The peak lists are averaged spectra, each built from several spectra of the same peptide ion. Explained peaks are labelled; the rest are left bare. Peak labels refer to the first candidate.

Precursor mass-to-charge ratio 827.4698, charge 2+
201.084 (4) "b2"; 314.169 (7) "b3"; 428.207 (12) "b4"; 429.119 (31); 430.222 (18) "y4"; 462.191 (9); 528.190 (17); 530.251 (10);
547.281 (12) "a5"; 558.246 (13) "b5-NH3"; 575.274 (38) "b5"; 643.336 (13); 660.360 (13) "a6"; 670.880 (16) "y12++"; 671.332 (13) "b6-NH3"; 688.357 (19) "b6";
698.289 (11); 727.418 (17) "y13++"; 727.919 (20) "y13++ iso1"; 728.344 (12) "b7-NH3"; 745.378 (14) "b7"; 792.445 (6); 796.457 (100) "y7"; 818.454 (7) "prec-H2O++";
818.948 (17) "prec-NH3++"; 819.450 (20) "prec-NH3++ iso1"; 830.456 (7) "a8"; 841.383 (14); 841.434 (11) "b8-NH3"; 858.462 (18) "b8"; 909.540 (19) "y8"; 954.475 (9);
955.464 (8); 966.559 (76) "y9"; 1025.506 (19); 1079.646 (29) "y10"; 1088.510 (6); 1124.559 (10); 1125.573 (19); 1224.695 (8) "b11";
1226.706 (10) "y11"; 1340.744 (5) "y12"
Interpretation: AELNFLGLPLRPGEK, confident, 99%
Calculated monoisotopic mass: 1652.9250 Da
Order taken from the database: A1-E2, P9-R11, P12-K15

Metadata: The material is from Zea mays. Spectra were acquired by CID fragmentation.